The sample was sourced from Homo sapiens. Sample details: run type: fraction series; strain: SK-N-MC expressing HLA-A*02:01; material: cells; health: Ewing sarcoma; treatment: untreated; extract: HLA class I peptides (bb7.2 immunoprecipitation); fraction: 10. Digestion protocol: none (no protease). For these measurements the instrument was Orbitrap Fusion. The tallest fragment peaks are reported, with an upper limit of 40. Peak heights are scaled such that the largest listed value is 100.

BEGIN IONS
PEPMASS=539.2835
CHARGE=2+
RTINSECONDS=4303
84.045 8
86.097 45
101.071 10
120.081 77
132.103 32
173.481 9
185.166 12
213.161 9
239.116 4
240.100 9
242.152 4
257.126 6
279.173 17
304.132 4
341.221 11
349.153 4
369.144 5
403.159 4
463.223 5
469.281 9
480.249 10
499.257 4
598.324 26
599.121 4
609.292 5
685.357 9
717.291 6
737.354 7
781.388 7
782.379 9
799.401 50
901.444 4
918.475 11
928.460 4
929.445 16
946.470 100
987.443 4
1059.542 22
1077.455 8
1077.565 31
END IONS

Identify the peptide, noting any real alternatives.
VLQQESNFL - 0.99

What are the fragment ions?
| m/z | ion |
|---|---|
| 946.47 | b8 |
| 120.08 | F immonium |
| 799.40 | b7 |
| 86.10 | L/I immonium |
| 132.10 | y1 |
| 1077.57 | p |
| 598.32 | b5 |
| 279.17 | y2 |
| 929.45 | b8-NH3 |
| 185.17 | a2 |
| 341.22 | b3 |
| 918.48 | a8 |
| 480.25 | y4 |
| 101.07 | Q immonium |
| 213.16 | b2 |
| 469.28 | b4 |
| 782.38 | b7-NH3 |
| 685.36 | b6 |
| 84.05 | E-H2O immonium |
| 781.39 | b7-H2O |
| 737.35 | y6 |
| 257.13 | internal-QQ |
| 463.22 | y4-NH3 |
| 609.29 | y5 |
| 349.15 | internal-SNF |
| 242.15 | internal-LQ |
| 499.26 | internal-LQQE |
| 928.46 | b8-H2O |